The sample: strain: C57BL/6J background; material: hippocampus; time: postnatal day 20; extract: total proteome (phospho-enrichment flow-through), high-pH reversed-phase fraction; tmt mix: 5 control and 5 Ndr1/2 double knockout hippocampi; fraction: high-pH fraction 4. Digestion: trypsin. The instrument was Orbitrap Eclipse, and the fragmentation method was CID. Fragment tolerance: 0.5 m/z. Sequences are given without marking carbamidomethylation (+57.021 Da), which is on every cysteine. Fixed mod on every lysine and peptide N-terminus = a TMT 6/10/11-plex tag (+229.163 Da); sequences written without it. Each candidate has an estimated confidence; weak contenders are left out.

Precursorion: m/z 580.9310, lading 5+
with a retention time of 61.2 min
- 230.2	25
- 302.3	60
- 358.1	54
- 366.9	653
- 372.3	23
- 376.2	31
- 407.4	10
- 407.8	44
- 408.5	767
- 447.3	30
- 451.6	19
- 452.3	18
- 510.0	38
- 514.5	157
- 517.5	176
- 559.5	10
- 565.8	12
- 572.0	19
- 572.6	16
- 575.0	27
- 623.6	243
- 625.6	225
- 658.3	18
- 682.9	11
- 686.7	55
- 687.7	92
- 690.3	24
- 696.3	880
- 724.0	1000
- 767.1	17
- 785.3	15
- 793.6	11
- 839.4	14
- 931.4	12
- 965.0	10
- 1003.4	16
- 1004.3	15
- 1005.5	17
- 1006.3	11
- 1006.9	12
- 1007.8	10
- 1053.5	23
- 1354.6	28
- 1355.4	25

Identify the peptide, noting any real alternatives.
1) IKDPDAAKPEDWDERAK: 99%

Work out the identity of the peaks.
{"y3 2+": 302.3, "y4 2+": 366.9, "y1": 376.2, "b3 2+": 408.5, "y2": 447.3, "b8 3+": 510.0, "b5 2+": 514.5, "y6 2+": 517.5, "y7 2+": 575.0, "b11 3+": 623.6, "y12 3+": 625.6, "y9 2+": 687.7, "y14 3+": 696.3, "b13 3+": 724.0}

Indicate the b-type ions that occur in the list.
b3, b5, b8, b11 and b13.

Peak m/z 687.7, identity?
m/z 687.7 = y9 2+; the last 9 residues (PEDWDERAK), charge 2+.